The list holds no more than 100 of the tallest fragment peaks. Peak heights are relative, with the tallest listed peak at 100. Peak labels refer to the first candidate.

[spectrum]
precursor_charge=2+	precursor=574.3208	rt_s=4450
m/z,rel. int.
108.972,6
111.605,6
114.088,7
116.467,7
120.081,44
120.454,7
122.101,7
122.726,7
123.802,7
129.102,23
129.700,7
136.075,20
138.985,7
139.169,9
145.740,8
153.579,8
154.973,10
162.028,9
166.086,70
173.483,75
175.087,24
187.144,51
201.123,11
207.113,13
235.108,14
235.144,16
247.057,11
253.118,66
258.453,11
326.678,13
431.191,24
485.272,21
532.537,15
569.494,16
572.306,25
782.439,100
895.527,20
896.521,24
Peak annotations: 166.086 -> y1 +F, 253.118 -> y2 +S, 485.272 -> b4, 572.306 -> b5 +S, 782.439 -> b7 +PL, 895.527 -> b8 +L, 235.108 -> y2-18, 201.123 -> int(LS), 120.081 -> F immonium
Best candidate: KLQDSPLLSF
Confidence: 99%
Modifications: none; Molecular formula: C53H86N12O16; Monoisotopic mass: 1146.6285 Da; Mass error: -1.2 ppm; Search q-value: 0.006; Protein match: Retinal homeobox protein Rx (RAX, Q9Y2V3); Organism: Homo sapiens

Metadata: Material from Homo sapiens was analysed. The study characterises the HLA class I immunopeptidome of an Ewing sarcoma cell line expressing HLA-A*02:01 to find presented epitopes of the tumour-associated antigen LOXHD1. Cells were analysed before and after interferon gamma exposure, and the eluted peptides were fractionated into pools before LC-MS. Sample conditions: run type: fraction series; strain: SK-N-MC expressing HLA-A*02:01; material: cells; health: Ewing sarcoma; treatment: untreated; extract: HLA class I peptides (bb7.2 immunoprecipitation); fraction: 8. No protease step here; the peptides were measured undigested. MS used: Orbitrap Fusion.